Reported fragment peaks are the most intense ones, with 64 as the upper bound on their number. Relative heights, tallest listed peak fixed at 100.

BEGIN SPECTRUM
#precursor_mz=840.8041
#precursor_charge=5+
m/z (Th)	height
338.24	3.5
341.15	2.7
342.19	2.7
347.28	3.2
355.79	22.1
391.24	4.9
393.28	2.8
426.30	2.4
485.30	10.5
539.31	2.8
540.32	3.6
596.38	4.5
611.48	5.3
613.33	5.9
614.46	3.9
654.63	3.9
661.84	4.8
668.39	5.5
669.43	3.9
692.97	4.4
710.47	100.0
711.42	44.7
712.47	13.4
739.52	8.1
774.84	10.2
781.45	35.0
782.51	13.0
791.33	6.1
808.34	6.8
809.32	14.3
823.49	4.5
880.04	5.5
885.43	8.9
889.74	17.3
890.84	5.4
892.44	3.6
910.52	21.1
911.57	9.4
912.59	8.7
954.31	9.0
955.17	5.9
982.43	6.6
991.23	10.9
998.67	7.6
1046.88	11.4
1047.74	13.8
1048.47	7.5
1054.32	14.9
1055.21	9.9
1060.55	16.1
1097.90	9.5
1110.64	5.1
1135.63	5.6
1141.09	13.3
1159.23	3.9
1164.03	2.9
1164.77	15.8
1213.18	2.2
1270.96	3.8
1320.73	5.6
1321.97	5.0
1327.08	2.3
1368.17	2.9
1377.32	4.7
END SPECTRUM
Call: N(+0.98)PFNKPNIETGENHN(+0.98)GQSISNENDVKPISIEAPQFYR - outside chance; alternatively NPFNKPN(+0.98)IETGENHN(+0.98)GQSISNENDVKPISIEAPQFYR - outside chance; alternatively NPFN(+0.98)KPNIETGENHN(+0.98)GQSISNENDVKPISIEAPQFYR - outside chance; alternatively NPFNKPNIETGENHN(+0.98)GQSISNEN(+0.98)DVKPISIEAPQFYR - outside chance
Annotated peaks (best match): y2 (338.24), b3-H2O (342.19), y5++ (355.79), y6++ (391.24), y3 (485.30), y4-NH3 (596.38), y4 (613.33), y5 (710.47), y5 iso1 (711.42), y6 (781.45), y6 iso1 (782.51), b24+++ (885.43), y7-H2O (892.44), y7 (910.52), y7 iso1 (911.57), b18++ (991.23), b19++ (1047.74), y18++ (1054.32), b30+++ (1097.90), y11 (1320.73), b24++ (1327.08)

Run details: The origin of the sample is Saccharomyces cerevisiae. Conditions of this sample: material: Snf2-GFP affinity purification; extract: GFP nanobody pull-down, in-gel trypsin digest. Digested with trypsin. Acquisition was done on Orbitrap Fusion. Fragment m/z values are accurate only to about 0.5.